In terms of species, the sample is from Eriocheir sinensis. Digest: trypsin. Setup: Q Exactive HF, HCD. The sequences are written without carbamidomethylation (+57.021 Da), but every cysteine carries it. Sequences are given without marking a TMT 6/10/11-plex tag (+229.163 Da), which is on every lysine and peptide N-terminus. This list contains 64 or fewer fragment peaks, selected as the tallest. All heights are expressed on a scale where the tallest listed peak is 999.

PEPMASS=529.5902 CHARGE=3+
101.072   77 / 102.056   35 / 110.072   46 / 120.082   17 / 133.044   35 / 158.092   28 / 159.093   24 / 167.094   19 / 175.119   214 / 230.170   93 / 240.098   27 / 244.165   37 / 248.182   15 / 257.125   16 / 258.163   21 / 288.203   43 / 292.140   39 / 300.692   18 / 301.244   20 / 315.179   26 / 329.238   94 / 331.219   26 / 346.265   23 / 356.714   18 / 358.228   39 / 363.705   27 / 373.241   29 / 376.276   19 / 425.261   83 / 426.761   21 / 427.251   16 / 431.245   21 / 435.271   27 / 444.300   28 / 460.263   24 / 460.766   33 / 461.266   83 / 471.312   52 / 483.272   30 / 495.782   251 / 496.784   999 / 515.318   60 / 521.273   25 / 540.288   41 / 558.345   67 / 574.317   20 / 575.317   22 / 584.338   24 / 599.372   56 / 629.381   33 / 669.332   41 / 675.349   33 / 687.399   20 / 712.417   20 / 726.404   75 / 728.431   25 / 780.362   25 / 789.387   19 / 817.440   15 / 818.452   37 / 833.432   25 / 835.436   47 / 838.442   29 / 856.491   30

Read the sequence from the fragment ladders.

Precursor m/z = 529.5902, charge = 3+, neutral mass = 1585.749 Da.

Reading from the C-terminal end, the y series starts at water plus a proton (19.018):
y1 175.119: +156.101 = R
y2 288.203: +113.084 = L/I
y3 425.261: +137.058 = H
y4 540.288: +115.027 = D
y5 669.332: +129.044 = E
Going from the last y ion to the whole peptide (MH+): 917.42 = residues left unassigned

We read the b series from the N-terminus, starting from a proton (1.007):
b1 329.238: +328.231 = V with the terminal +229.16
b2 515.318: +186.080 = W
b3 675.349: +160.031 = C(+57.02)
b4 789.387: +114.038 = N

The complement of y 669.332 lies 129.04 from b 789.387: E

Record: peptide VWCNEEDHLR, matched; mass 1585.751 Da, calculated. These steps cannot tell L from I.

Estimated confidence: confident, 99%
Peak identities: y1 = 175.119, b1 = 329.238, whole tag = 230.170, y3 = 425.261, b2 = 515.318, immonium H = 110.072, y2 = 288.203, y5 = 669.332, y4 = 540.288, immonium C(cam) = 133.044, immonium E = 102.056, b3 = 675.349, y1-NH3 = 158.092, y6-H2O = 780.362, immonium W = 159.093, a1 = 301.244, b4 = 789.387